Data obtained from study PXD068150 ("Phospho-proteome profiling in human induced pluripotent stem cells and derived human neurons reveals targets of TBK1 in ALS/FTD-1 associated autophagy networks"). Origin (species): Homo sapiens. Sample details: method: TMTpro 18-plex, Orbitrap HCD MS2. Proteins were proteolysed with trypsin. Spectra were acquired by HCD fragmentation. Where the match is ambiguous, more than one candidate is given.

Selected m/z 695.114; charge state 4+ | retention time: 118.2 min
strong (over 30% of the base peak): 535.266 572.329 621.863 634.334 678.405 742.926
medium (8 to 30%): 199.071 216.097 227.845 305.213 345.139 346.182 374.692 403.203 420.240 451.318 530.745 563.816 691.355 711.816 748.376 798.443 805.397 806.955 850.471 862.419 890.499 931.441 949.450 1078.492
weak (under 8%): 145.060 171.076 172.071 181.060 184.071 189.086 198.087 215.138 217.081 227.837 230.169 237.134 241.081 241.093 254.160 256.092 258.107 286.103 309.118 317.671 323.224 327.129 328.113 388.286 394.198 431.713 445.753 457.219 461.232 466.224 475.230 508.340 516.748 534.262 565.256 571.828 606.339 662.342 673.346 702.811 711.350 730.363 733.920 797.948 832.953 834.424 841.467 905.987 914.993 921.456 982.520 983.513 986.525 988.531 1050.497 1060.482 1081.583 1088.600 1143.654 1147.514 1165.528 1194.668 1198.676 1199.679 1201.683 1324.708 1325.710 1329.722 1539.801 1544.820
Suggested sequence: [TMTpro]-N[Deamidated]DVGGGGSESQELVPRPGGNNK[TMTpro]
Estimated probability: 99%
Competing matches: nothing close
Modifications: a TMTpro tag on the N-terminus, deamidation on N1 and a TMTpro tag on K22; Calculated mass: 2776.4237 Da; Matched intensity: 73%; Protein match: Smad nuclear-interacting protein 1 (SNIP1, Q8TAD8); Location: 193-214; Taxon: Homo sapiens; Measured neutral mass: 2776.427 Da; Residues whose order the peaks leave open: P15-R16, P17-N21
What each peak is: GS internal = 145.060, GN internal = 172.071, SE-CO internal = 189.086, SQ-H2O internal = 198.087, SE-H2O internal = 199.071, SQ internal = 216.097, SE internal = 217.081, PR internal = 254.160, QE internal = 258.107, tag ion = 305.213, ESQ-H2O internal = 327.129, ESQ internal = 345.139, b1 = 420.240, y6^2+ = 445.753, y1 = 451.318, b2 = 535.266, y8-NH3^2+ = 563.816, y8^2+ = 572.329, a3 = 606.339, y9^2+ = 621.863, b3 = 634.334, b4-H2O = 673.346, y10^2+ = 678.405, b4 = 691.355, b5-H2O = 730.363, y11-H2O^2+ = 733.920, y11^2+ = 742.926, b5 = 748.376, y12-H2O^2+ = 797.948, y12-NH3^2+ = 798.443, b6 = 805.397, y12^2+ = 806.955, a7 = 834.424, y13-H2O^2+ = 841.467, y13^2+ = 850.471, b7 = 862.419, y6 = 890.499, y14-H2O^2+ = 905.987, y14^2+ = 914.993, a8 = 921.456, b8-H2O = 931.441, b8 = 949.450, a9 = 1050.497, b9-H2O = 1060.482, b9 = 1078.492, y8 = 1143.654, b10-H2O = 1147.514, b10 = 1165.528